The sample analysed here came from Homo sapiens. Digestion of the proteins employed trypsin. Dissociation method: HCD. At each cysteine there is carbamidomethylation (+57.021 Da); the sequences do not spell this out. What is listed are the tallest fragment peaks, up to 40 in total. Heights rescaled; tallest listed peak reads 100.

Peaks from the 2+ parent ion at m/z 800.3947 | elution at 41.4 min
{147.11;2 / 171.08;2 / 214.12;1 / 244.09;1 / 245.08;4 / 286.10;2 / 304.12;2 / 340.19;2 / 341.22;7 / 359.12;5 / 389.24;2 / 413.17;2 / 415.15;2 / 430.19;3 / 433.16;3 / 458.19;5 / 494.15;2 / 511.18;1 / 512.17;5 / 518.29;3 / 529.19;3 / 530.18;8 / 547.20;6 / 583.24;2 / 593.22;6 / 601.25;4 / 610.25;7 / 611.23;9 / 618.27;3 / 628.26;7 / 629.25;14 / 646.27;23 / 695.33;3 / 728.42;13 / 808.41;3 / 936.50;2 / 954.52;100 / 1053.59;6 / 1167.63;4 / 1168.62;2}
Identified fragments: 147.11 y1 +K, 389.24 y3 +EI, 518.29 y4 +E, 728.42 y6 +PL, 954.52 y8 +PE, 1053.59 y9 +V, 1167.63 y10 +N, 304.12 b3 +STD, 433.16 b4 +E, 547.20 b5 +N, 646.27 b6 +V, 936.50 y8-H2O, 171.08 b2-H2O, 286.10 b3-H2O, 415.15 b4-H2O, 529.19 b5-H2O, 530.18 b5-NH3, 628.26 b6-H2O, 629.25 b6-NH3, 618.27 a6, 214.12 int(NV), 244.09 int(EN), 245.08 int(DE), 340.19 int(EPL), 359.12 int(DEN), 458.19 int(DENV), 695.33 int(PEPLEE)
Assignment: STDENVPEPLEEIK
Posterior probability: 0.99
Mods: none; Theoretical neutral mass: 1598.7675 Da; Explained intensity: 81%; Neutral mass: 1598.775 Da; Residues whose order the peaks leave open: S1-D3, P7-E8, P9-L10, E12-I13